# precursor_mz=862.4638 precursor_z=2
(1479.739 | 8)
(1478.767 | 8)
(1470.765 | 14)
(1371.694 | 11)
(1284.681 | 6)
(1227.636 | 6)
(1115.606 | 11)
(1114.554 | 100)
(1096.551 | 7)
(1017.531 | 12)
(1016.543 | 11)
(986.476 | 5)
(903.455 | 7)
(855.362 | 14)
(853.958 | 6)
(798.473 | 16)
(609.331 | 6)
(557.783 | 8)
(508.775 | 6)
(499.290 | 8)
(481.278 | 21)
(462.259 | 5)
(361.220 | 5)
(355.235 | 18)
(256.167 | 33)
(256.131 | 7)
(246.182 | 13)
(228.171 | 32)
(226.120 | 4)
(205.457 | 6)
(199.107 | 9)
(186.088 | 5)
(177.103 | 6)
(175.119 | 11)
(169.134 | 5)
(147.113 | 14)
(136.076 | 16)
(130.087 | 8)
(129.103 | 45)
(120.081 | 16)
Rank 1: KGTHFNFAIVFTDVK
ID confidence: 90%
Modifications: none
Calculated monoisotopic mass: 1722.9093 Da
Error: +2.1 ppm
Intensity explained: 34%
Backbone bonds with an ion: 6 of 14
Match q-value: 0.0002
Observed mass: 1722.913 Da
Marked peaks:
(1479.739 | 8) ?
(1478.767 | 8) b13
(1470.765 | 14) ?
(1371.694 | 11) ?
(1284.681 | 6) ?
(1227.636 | 6) ?
(1115.606 | 11) b10
(1114.554 | 100) ?
(1096.551 | 7) ?
(1017.531 | 12) ?
(1016.543 | 11) b9
(986.476 | 5) ?
(903.455 | 7) b8
(855.362 | 14) ?
(853.958 | 6) parent-NH3^2+
(798.473 | 16) ?
(609.331 | 6) y5
(557.783 | 8) ?
(508.775 | 6) b9^2+
(499.290 | 8) ?
(481.278 | 21) ?
(462.259 | 5) y4
(361.220 | 5) ?
(355.235 | 18) ?
(256.167 | 33) ?
(256.131 | 7) ?
(246.182 | 13) y2
(228.171 | 32) y2-H2O
(226.120 | 4) ?
(205.457 | 6) ?
(199.107 | 9) ?
(186.088 | 5) ?
(177.103 | 6) ?
(175.119 | 11) ?
(169.134 | 5) ?
(147.113 | 14) y1
(136.076 | 16) ?
(130.087 | 8) y1-NH3
(129.103 | 45) y1-H2O
(120.081 | 16) immonium F

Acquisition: The sample was obtained from Homo sapiens. The sample: material: anti-Flag immunoprecipitate from whole-cell lysate; extract: Flag affinity pull-down, SDS-PAGE gel bands. Digestion: trypsin. Mass spectrometer Q Exactive HF, fragmentation HCD.